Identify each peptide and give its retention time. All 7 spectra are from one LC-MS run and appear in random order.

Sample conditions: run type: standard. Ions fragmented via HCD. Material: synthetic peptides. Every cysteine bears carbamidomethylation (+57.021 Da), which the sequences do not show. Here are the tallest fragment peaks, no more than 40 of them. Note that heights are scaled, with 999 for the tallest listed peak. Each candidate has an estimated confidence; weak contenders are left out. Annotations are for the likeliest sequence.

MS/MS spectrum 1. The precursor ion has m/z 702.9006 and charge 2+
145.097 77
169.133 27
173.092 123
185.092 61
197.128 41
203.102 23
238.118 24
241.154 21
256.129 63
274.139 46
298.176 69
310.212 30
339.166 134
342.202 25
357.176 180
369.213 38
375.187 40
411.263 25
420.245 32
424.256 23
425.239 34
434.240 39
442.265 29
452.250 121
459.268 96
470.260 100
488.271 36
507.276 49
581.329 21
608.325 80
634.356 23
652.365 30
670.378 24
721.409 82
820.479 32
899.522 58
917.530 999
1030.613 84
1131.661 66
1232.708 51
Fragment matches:
| m/z | ion |
|---|---|
| 420.245 | y4 |
| 507.276 | y5 +S |
| 608.325 | y6 +T |
| 721.409 | y7 +L |
| 820.479 | y8 +V |
| 917.530 | y9 +P |
| 459.268 | y9^2 |
| 1030.613 | y10 +L |
| 1131.661 | y11 +T |
| 1232.708 | y12 +T |
| 173.092 | b2 +TA |
| 274.139 | b3 +T |
| 375.187 | b4 +T |
| 488.271 | b5 +L |
| 899.522 | y9-H2O |
| 256.129 | b3-H2O |
| 357.176 | b4-H2O |
| 470.260 | b5-H2O |
| 145.097 | a2 |
| 169.133 | int PV-CO |
| 185.092 | int TT-H2O |
| 197.128 | int PV |
| 203.102 | int TT |
| 310.212 | int LPV |
| 411.263 | int TLPV |
Potential peptides:
  TATTLPVLTSTATK (confidence 99%)
Eluted at 36.7 min

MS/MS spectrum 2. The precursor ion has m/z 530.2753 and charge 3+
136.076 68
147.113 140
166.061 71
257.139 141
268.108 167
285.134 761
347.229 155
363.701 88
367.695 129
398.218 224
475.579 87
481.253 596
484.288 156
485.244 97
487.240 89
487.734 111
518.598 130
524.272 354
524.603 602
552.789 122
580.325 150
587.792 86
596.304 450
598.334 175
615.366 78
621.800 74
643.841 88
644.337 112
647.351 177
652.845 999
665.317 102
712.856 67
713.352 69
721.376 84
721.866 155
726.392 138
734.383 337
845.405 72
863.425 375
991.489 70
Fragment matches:
| m/z | ion |
|---|---|
| 147.113 | y1 +K |
| 347.229 | y3 +SL |
| 484.288 | y4 +H |
| 647.351 | y5 +Y |
| 734.383 | y6 +S |
| 367.695 | y6^2 |
| 863.425 | y7 +E |
| 991.489 | y8 +Q |
| 552.789 | y9^2 +L |
| 596.304 | y10^2 +S |
| 652.845 | y11^2 +I |
| 721.376 | y12^2 +H |
| 481.253 | y12^3 |
| 285.134 | b2 +FH |
| 398.218 | b3 +I |
| 598.334 | b5 +SL |
| 726.392 | b6 +Q |
| 363.701 | b6^2 |
| 621.800 | b10^2 |
| 665.317 | b11^2 +S |
| 487.240 | y8-H2O^2 |
| 487.734 | y8-NH3^2 |
| 587.792 | y10-NH3^2 |
| 643.841 | y11-H2O^2 |
| 644.337 | y11-NH3^2 |
| 580.325 | b5-H2O |
| 712.856 | b12-H2O^2 |
| 257.139 | a2 |
| 524.272 | precursor-H2O^3 |
| 524.603 | precursor-NH3^3 |
| 136.076 | Imm-Y |
| 713.352 | b12-H2O^2 13C |
Potential peptides:
  FHISLQESYHSLK (confidence 99%)
Eluted at 32.7 min

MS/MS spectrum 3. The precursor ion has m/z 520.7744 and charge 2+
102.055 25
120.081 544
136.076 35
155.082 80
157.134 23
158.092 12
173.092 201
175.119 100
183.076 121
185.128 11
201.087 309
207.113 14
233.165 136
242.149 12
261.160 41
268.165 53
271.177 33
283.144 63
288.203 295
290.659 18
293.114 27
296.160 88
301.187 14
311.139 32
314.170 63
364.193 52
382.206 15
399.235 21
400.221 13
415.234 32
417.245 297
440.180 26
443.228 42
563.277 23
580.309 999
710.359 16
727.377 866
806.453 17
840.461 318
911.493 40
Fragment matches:
| m/z | ion |
|---|---|
| 175.119 | y1 +R |
| 288.203 | y2 +L |
| 417.245 | y3 +E |
| 580.309 | y4 +Y |
| 290.659 | y4^2 |
| 727.377 | y5 +F |
| 364.193 | y5^2 |
| 840.461 | y6 +L |
| 911.493 | y7 +A |
| 201.087 | b2 +EA |
| 314.170 | b3 +L |
| 158.092 | y1-NH3 |
| 271.177 | y2-NH3 |
| 399.235 | y3-H2O |
| 400.221 | y3-NH3 |
| 563.277 | y4-NH3 |
| 183.076 | b2-H2O |
| 296.160 | b3-H2O |
| 443.228 | b4-H2O |
| 102.055 | a1 |
| 173.092 | a2 |
| 157.134 | int AL-CO |
| 185.128 | int AL |
| 233.165 | int LF-CO |
| 261.160 | int LF |
| 283.144 | int FY-CO |
| 293.114 | int YE |
| 311.139 | int FY |
| 440.180 | int FYE |
| 120.081 | Imm-F |
| 136.076 | Imm-Y |
Potential peptides:
  EALFYELR (confidence 99%)
Eluted at 42.2 min

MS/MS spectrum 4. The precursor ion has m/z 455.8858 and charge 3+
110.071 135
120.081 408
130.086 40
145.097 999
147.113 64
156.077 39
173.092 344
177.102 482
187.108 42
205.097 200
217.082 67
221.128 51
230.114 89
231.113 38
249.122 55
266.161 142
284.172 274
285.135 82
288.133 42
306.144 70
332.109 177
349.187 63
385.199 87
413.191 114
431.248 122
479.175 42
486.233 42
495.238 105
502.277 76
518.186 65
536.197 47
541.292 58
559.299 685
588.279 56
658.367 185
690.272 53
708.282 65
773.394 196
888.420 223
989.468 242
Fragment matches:
| m/z | ion |
|---|---|
| 147.113 | y1 +K |
| 284.172 | y2 +H |
| 502.277 | y4 +AF |
| 559.299 | y5 +G |
| 658.367 | y6 +V |
| 773.394 | y7 +D |
| 888.420 | y8 +D |
| 989.468 | y9 +T |
| 495.238 | y9^2 |
| 173.092 | b2 +TA |
| 230.114 | b3 +G |
| 708.282 | b7 |
| 130.086 | y1-NH3 |
| 266.161 | y2-H2O |
| 486.233 | y9-H2O^2 |
| 588.279 | y11-H2O^2 |
| 690.272 | b7-H2O |
| 145.097 | a2 |
| 177.102 | int GF-CO |
| 205.097 | int GF |
| 217.082 | int TD |
| 221.128 | int FT-CO |
| 231.113 | int FT-H2O |
| 249.122 | int FT |
| 285.135 | int FH |
| 288.133 | int GFT-H2O |
| 306.144 | int GFT |
| 332.109 | int TDD |
| 413.191 | int GAFH |
| 479.175 | int FTDD |
| 110.071 | Imm-H |
| 120.081 | Imm-F |
Potential peptides:
  TAGFTDDVGAFHK (confidence 99%)
Eluted at 30.7 min

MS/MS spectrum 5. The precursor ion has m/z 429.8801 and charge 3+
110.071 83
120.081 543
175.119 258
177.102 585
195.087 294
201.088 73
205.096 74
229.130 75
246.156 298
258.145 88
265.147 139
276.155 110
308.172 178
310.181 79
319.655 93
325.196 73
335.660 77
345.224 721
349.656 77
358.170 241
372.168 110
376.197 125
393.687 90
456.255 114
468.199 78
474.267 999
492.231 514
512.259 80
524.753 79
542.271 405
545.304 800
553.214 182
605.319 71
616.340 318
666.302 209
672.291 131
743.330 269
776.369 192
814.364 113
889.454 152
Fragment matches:
| m/z | ion |
|---|---|
| 175.119 | y1 +R |
| 246.156 | y2 +A |
| 345.224 | y3 +V |
| 474.267 | y4 +E |
| 545.304 | y5 +A |
| 616.340 | y6 +A |
| 776.369 | y7 +C |
| 889.454 | y8 +L |
| 542.271 | y10^2 +GH |
| 205.096 | b2 +GF |
| 512.259 | b5 +GHL |
| 672.291 | b6 +C |
| 743.330 | b7 +A |
| 372.168 | b7^2 |
| 814.364 | b8 +A |
| 229.130 | y2-NH3 |
| 456.255 | y4-H2O |
| 177.102 | a2 |
| 195.087 | int GH |
| 201.088 | int AE |
| 308.172 | int GHL |
| 468.199 | int GHLC |
| 110.071 | Imm-H |
| 120.081 | Imm-F |
Potential peptides:
  GFGHLCAAEVAR (confidence 99%)
Eluted at 27.2 min

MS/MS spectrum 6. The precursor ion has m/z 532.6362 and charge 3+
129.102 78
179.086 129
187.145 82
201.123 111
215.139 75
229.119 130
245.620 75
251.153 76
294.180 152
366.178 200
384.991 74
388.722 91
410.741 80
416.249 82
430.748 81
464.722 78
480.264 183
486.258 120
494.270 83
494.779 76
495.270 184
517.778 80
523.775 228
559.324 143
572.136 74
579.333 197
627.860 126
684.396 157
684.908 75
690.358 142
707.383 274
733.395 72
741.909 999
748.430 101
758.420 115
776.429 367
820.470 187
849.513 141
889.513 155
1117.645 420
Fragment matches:
| m/z | ion |
|---|---|
| 294.180 | y2 +FK |
| 480.264 | y3 +W |
| 579.333 | y4 +V |
| 707.383 | y5 +Q |
| 820.470 | y6 +L |
| 410.741 | y6^2 |
| 1117.645 | y9 +PTV |
| 559.324 | y9^2 |
| 627.860 | y10^2 +H |
| 684.396 | y11^2 +I |
| 741.909 | y12^2 +D |
| 229.119 | b2 +ID |
| 776.429 | b7 |
| 388.722 | b7^2 |
| 889.513 | b8 +L |
| 129.102 | y1-H2O |
| 690.358 | y5-NH3 |
| 733.395 | y12-NH3^2 |
| 758.420 | b7-H2O |
| 201.123 | a2 |
| 251.153 | int IH |
| 366.178 | int DIH |
Potential peptides:
  IDIHPTVLQVWFK (confidence 99%)
Eluted at 51.2 min

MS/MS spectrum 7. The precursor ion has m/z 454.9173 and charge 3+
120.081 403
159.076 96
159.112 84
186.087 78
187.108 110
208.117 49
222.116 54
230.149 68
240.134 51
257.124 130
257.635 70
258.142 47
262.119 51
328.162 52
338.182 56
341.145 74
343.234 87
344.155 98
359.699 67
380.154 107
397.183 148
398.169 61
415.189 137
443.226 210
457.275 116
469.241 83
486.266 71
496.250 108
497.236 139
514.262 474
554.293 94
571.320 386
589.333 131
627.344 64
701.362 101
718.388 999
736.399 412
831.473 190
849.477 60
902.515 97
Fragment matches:
| m/z | ion |
|---|---|
| 589.333 | y5 |
| 736.399 | y6 +F |
| 849.477 | y7 +L |
| 187.108 | b2 +VS |
| 258.142 | b3 +A |
| 443.226 | b5 +GQ |
| 514.262 | b6 +A |
| 627.344 | b7 +L |
| 343.234 | y3-H2O |
| 457.275 | y4-H2O |
| 571.320 | y5-H2O |
| 718.388 | y6-H2O |
| 359.699 | y6-H2O^2 |
| 831.473 | y7-H2O |
| 902.515 | y8-H2O |
| 240.134 | b3-H2O |
| 496.250 | b6-H2O |
| 497.236 | b6-NH3 |
| 159.112 | a2 |
| 230.149 | a3 |
| 486.266 | a6 |
| 159.076 | int SA |
| 186.087 | int GQ |
| 257.124 | int AGQ |
| 262.119 | int FN |
| 328.162 | int AGQA |
| 344.155 | int SAGQ |
| 120.081 | Imm-F |
Potential peptides:
  VSAGQALFNNLTK (confidence 99%)
Eluted at 37.4 min